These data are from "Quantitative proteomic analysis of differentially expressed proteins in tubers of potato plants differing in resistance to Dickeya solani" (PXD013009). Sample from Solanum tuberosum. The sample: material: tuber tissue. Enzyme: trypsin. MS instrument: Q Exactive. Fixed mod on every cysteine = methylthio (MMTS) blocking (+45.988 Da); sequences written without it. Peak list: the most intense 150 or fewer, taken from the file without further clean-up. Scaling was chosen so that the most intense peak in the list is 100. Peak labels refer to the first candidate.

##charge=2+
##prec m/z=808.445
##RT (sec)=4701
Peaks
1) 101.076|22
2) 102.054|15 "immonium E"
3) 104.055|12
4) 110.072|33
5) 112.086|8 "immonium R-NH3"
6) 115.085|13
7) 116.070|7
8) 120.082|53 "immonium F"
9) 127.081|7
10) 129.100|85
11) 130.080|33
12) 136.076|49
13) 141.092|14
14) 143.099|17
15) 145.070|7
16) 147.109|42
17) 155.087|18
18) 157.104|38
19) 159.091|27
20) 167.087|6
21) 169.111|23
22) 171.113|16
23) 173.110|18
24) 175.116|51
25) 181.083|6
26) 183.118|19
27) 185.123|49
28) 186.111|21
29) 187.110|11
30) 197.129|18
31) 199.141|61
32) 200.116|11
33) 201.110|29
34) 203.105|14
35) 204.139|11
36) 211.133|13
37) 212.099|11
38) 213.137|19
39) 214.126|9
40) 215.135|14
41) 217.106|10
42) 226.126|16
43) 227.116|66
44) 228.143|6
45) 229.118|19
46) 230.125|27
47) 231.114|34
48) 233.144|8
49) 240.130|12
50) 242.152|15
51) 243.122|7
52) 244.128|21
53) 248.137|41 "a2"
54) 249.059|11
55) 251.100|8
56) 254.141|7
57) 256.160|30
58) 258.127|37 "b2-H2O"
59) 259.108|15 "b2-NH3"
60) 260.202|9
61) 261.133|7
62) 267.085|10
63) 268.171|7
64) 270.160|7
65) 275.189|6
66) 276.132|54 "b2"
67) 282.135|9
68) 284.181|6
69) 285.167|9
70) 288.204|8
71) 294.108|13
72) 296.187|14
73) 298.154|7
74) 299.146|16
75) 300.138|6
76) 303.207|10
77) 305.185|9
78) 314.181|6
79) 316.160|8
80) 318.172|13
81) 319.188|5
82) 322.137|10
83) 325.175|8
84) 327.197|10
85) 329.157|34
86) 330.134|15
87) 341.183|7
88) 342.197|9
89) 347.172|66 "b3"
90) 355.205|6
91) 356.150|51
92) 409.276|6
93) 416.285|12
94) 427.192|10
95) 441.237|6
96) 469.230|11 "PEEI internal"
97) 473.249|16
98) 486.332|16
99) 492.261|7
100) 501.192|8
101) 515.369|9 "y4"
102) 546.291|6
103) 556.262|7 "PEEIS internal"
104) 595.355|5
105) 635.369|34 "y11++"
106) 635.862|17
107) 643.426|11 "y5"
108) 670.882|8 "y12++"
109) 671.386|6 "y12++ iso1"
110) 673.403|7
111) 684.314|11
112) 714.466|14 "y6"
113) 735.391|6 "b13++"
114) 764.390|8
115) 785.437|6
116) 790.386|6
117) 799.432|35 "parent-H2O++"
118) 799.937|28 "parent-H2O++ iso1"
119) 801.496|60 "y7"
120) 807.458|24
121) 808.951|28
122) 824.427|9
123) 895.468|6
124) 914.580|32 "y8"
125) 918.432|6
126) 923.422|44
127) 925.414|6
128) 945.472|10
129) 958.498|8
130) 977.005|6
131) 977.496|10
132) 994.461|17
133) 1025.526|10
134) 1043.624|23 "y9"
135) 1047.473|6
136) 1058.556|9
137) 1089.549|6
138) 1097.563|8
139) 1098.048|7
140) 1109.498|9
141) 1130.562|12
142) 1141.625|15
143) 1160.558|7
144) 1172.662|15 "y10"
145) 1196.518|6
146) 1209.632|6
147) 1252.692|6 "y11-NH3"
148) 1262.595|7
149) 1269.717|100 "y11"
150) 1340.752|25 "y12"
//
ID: QFAPEEISAQVLRK 99%
Chemical formula: C72H118N20O22
Share of listed intensity explained: 27%
Bonds covered: 10 of 13
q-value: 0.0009
Measured neutral mass: 1614.875 Da
Order not fixed by the main ion series: Q1-F2, V11-R13